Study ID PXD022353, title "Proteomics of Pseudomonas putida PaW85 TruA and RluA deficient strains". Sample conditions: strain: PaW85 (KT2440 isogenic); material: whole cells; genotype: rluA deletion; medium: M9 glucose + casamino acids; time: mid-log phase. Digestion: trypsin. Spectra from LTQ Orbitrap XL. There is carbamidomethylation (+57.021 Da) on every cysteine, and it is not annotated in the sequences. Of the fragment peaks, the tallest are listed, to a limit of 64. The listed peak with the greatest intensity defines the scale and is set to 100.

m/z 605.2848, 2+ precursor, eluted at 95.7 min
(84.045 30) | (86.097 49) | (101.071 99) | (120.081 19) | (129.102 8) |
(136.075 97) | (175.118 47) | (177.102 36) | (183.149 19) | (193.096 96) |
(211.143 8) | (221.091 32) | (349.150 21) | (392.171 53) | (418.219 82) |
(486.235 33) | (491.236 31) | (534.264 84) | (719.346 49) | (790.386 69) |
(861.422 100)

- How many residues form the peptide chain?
  11 residues.

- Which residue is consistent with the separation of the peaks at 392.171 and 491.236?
  The residue matching the gap of 99.065 is valine (V), residue mass 99.068.

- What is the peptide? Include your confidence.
  GYQAADLVGCR
Confidence: very high, 99%

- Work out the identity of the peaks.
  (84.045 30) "Q-NH3 immonium" | (86.097 49) "L/I immonium" | (101.071 99) "Q immonium" | (120.081 19) "unknown" | (129.102 8) "unknown" |
(136.075 97) "Y immonium" | (175.118 47) "y1" | (177.102 36) "unknown" | (183.149 19) "unknown" | (193.096 96) "a2" |
(211.143 8) "unknown" | (221.091 32) "b2" | (349.150 21) "b3" | (392.171 53) "y3" | (418.219 82) "unknown" |
(486.235 33) "y9-H2O(2+)" | (491.236 31) "y4" | (534.264 84) "unknown" | (719.346 49) "unknown" | (790.386 69) "y7" |
(861.422 100) "y8"

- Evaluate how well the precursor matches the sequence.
  Calculation gives m/z 605.2877, hence an error of -4.8 ppm.

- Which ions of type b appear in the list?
  b2 and b3.